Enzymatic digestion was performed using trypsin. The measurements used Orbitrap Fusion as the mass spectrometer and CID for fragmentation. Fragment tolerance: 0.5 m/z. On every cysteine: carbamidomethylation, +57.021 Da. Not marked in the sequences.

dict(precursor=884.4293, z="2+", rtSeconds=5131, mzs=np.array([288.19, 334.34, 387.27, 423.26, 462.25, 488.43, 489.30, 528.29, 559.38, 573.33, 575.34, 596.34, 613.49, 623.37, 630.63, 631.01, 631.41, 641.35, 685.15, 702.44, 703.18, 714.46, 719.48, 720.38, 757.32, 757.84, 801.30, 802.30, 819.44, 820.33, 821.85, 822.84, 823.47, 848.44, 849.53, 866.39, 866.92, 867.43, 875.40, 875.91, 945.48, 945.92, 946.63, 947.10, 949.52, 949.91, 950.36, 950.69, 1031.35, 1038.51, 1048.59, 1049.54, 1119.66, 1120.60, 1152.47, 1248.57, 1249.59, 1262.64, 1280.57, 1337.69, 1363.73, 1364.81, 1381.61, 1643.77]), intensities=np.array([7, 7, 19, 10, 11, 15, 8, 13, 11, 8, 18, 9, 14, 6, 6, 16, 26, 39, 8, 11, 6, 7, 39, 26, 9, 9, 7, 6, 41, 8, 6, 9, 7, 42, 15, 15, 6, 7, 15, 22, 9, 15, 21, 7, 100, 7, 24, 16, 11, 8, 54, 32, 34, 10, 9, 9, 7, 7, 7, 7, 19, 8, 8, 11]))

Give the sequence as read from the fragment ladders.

The precursor ion (m/z 884.4293, charge 2+) has a neutral mass of 1766.844 Da.

y ladder, starting at 19.018 for water plus a proton, read from the C-terminus:
y2 288.19: +269.17 = a gap that could be L/I + R
y4 488.43: +200.24 = a gap that could be A + E, or L/I + S, or T + V
y5 559.38: +70.95 = A
y6 719.48: +160.10 = C(+57.02)
y7 848.44: +128.96 = E
y8 949.52: +101.08 = T
y9 1048.59: +99.07 = V
y10 1119.66: +71.07 = A
y11 1248.57: +128.91 = E
y12 1363.73: +115.16 = D
Going from the last y ion to the whole peptide (MH+): 404.12 = an unassigned stretch

b-ion ladder, read starting at the N-terminus, from a single proton (1.007):
b(n) 720.38: +719.37 = an unassigned stretch
b(n) 819.44: +99.06 = V
b(n) 1280.57: +461.13 = an unassigned stretch
b(n) 1381.61: +101.04 = T
Final b -> MH+ less water: 368.23 = an unassigned stretch

From b 1381.61, y 288.19 and the neutral mass: 99.06 = V

From these steps alone: (404.12 Da)DEAVTECATV(269.17 Da).

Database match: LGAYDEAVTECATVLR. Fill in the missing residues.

- LGAY: calculated 404.206, observed 404.12
- LR: calculated 269.185, observed 269.17
The whole peptide comes to 1766.851 Da, against 1766.844 measured.

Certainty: very strong, 99%
Fragment ions: 288.19 = y2 | 488.43 = y4 | 559.38 = y5 | 719.48 = y6 | 848.44 = y7 | 949.52 = y8 | 1048.59 = y9 | 1119.66 = y10 | 1248.57 = y11 | 1363.73 = y12 | 720.38 = b7 | 819.44 = b8 | 1280.57 = b12 | 1381.61 = b13 | 631.41 = b6-H2O | 801.30 = b8-H2O | 1262.64 = b12-H2O | 387.27 = b4-H2O or y3 | 702.44 = y6-NH3 or b7-H2O | 875.40 = p-H2O²⁺ | 820.33 = b8 isotope | 849.53 = y7 isotope | 1120.60 = y10 isotope | 1249.59 = y11 isotope | 1364.81 = y12 isotope